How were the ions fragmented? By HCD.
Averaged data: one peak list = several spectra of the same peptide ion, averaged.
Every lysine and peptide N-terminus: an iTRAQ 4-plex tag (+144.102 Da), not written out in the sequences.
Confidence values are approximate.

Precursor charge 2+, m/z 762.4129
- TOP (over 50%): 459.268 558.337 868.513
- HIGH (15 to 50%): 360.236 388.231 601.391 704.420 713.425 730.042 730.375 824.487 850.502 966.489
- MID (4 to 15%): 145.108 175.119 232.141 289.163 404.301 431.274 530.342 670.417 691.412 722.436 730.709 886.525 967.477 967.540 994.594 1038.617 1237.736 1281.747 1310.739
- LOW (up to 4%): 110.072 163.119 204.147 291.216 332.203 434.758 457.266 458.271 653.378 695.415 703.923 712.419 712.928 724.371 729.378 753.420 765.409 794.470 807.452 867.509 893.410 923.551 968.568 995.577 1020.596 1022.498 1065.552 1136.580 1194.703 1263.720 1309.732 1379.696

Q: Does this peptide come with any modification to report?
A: Yes. Mods: phosphorylation on S8.

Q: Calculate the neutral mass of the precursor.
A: Computed: 1522.811 Da. Method: (m/z − 1.00728) × 2.

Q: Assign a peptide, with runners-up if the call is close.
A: {"SGVAVPTS[+79.9663]PKGR": 0.98}

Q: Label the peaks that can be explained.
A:
ion	m/z
b4	459.27
b5	558.34
y7-H3PO4	868.51
parent-H3PO4^2+	713.43
b3	388.23
y4	601.39
a3	360.24
y7	966.49
a5	530.34
b1	232.14
y9-H3PO4	1038.62
tag ion	145.11
b2	289.16
y1	175.12
y7 13C	967.48
a4	431.27
y5-H3PO4	670.42
a1	204.15
b10-H3PO4	1194.70
y7-H3PO4^2+	434.76
y8	1065.55